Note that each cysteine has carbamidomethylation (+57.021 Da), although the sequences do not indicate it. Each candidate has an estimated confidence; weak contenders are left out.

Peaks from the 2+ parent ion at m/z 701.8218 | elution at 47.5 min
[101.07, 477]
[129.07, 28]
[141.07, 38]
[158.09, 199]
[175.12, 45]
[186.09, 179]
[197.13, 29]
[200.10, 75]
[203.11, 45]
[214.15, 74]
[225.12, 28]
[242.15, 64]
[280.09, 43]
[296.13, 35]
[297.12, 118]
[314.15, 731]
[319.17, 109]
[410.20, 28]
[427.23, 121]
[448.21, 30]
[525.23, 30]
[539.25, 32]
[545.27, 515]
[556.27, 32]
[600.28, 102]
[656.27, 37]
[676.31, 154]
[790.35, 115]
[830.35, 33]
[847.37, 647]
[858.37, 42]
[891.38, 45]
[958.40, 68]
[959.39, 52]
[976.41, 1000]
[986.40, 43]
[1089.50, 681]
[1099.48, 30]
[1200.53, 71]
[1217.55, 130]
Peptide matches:
  NAQIEGNMPEGSR (99%)
Elemental formula: C55H91N19O22S
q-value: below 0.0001
Observed mass: 1401.629 Da
Order not fixed by the main ion series: N1-A2, G11-S12
Annotation:
[101.07, 477] Q immonium
[129.07, 28] unknown
[141.07, 38] unknown
[158.09, 199] a2
[175.12, 45] y1
[186.09, 179] b2
[197.13, 29] unknown
[200.10, 75] AQ internal
[203.11, 45] unknown
[214.15, 74] QI-CO internal
[225.12, 28] unknown
[242.15, 64] QI internal
[280.09, 43] unknown
[296.13, 35] b3-H2O
[297.12, 118] b3-NH3
[314.15, 731] b3
[319.17, 109] y3
[410.20, 28] b4-NH3
[427.23, 121] b4
[448.21, 30] y4
[525.23, 30] unknown
[539.25, 32] b5-NH3
[545.27, 515] y5
[556.27, 32] b5
[600.28, 102] y11-H2O++
[656.27, 37] unknown
[676.31, 154] y6
[790.35, 115] y7
[830.35, 33] y8-NH3
[847.37, 647] y8
[858.37, 42] b8
[891.38, 45] unknown
[958.40, 68] y9-H2O
[959.39, 52] y9-NH3
[976.41, 1000] y9
[986.40, 43] unknown
[1089.50, 681] y10
[1099.48, 30] unknown
[1200.53, 71] y11-NH3
[1217.55, 130] y11

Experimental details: Enzymatic digestion was performed using trypsin. For these measurements the instrument was Orbitrap Exploris 480 and fragmentation was done by HCD.